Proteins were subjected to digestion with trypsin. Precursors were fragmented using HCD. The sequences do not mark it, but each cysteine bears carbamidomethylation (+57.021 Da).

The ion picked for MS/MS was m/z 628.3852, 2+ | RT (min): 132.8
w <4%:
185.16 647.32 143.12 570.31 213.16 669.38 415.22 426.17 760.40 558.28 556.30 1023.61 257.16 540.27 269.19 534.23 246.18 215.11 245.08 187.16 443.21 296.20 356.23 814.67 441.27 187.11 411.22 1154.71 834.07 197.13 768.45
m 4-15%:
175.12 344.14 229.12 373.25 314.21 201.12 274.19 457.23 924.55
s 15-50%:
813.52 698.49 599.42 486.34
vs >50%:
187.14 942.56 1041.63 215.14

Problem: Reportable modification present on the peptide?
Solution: None to report.

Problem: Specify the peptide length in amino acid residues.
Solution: 11 residues long.

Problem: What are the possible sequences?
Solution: TLVEDVLLVVR (very strong)

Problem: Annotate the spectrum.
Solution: 175.12 = y1; 185.16 = internal-LV-CO; 187.14 = a2; 197.13 = b2-H2O; 201.12 = internal-VE-CO; 213.16 = internal-LV; 215.14 = b2; 229.12 = internal-VE; 245.08 = internal-ED; 257.16 = y2-NH3; 274.19 = y2; 296.20 = b3-H2O; 314.21 = b3; 344.14 = internal-VED; 356.23 = y3-NH3; 373.25 = y3; 443.21 = internal-VEDV; 457.23 = internal-LVED; 486.34 = y4; 540.27 = b5-H2O; 558.28 = b5; 599.42 = y5; 698.49 = y6; 813.52 = y7; 924.55 = y8-H2O; 942.56 = y8; 1023.61 = y9-H2O; 1041.63 = y9; 1154.71 = y10

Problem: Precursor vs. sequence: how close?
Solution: The m/z should be 628.3846 in theory, so the error is +0.9 ppm.

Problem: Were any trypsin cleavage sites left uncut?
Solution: Missed cleavages: none.